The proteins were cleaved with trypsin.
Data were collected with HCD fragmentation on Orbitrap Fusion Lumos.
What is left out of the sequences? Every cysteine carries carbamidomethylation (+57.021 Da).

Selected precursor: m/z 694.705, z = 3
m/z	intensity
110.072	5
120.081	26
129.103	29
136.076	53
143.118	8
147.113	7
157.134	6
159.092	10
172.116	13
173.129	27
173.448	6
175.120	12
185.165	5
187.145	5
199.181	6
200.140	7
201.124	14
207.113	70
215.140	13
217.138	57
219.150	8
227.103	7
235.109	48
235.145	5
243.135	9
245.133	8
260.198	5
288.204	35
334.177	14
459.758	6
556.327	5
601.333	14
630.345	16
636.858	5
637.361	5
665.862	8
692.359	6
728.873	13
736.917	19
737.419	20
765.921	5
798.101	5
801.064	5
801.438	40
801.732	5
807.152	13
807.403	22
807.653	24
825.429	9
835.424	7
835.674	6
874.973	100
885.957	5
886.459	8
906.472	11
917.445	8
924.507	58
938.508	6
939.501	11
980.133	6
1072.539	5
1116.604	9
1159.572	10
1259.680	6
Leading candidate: AYVFESLRPTPELSFAVR, probability 0.90
Formula: C97H148N24O27 | Theoretical neutral mass: 2081.0946 Da | Share of listed intensity explained: 54% | Bonds covered: 8 of 17 | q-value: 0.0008 | Precursor neutral mass: 2081.093 Da
Matched peaks: 120.081 immonium F | 136.076 immonium Y | 173.129 SL-CO internal | 175.120 y1 | 201.124 SL internal | 207.113 a2 | 215.140 EL-CO internal | 227.103 PE internal | 235.109 b2 | 243.135 EL internal | 334.177 b3 | 459.758 y8^2 | 636.858 y11^2 | 637.361 y11^2+i | 736.917 y13^2 | 737.419 y13^2+i | 801.438 y14^2 | 874.973 y15^2 | 924.507 y16^2 | 1116.604 y10